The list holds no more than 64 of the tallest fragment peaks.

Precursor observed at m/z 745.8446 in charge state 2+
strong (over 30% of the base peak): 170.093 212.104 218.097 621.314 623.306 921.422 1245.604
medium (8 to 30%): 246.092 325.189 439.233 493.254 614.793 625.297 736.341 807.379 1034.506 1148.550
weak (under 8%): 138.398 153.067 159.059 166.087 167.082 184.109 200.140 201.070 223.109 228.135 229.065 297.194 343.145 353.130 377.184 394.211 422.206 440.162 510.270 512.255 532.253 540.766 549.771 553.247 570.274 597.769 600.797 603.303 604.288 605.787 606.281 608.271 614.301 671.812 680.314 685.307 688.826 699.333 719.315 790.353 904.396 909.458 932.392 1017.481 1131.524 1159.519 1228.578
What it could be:
#1 NMPNLNADQRNGF (confidence 99%)
Elemental formula: C61H95N21O21S; Error: +1.0 ppm; From protein: Immunoglobulin G-binding protein A (spa, P38507); Species: Staphylococcus aureus; Neutral mass: 1489.675 Da
Labelled peaks: 166.087 y1 +F, 223.109 y2 +G, 493.254 y4 +RN, 621.314 y5 +Q, 736.341 y6 +D, 807.379 y7 +A, 921.422 y8 +N, 1034.506 y9 +L, 1148.550 y10 +N, 1245.604 y11 +P, 623.306 y11++, 688.826 y12++ +M, 246.092 b2 +NM, 343.145 b3 +P, 570.274 b5 +NL, 604.288 y5-NH3, 719.315 y6-NH3, 790.353 y7-NH3, 904.396 y8-NH3, 1017.481 y9-NH3, 1131.524 y10-NH3, 1228.578 y11-NH3, 614.301 y11-H2O++, 614.793 y11-NH3++, 680.314 y12-NH3++, 229.065 b2-NH3, 440.162 b4-NH3, 553.247 b5-NH3, 218.097 a2, 184.109 int. PN-CO, 200.140 int. NL-CO, 212.104 int. PN, 228.135 int. NL, 325.189 int. PNL, 439.233 int. PNLN, 510.270 int. PNLNA, 625.297 int. PNLNAD

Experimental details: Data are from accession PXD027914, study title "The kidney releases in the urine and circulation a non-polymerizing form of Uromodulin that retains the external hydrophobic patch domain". This sample is of Homo sapiens origin. Experimental condition: method: Orbitrap Fusion Lumos, chymotrypsin digest, EThcD. Protein cleavage by chymotrypsin. How were the ions fragmented? By HCD.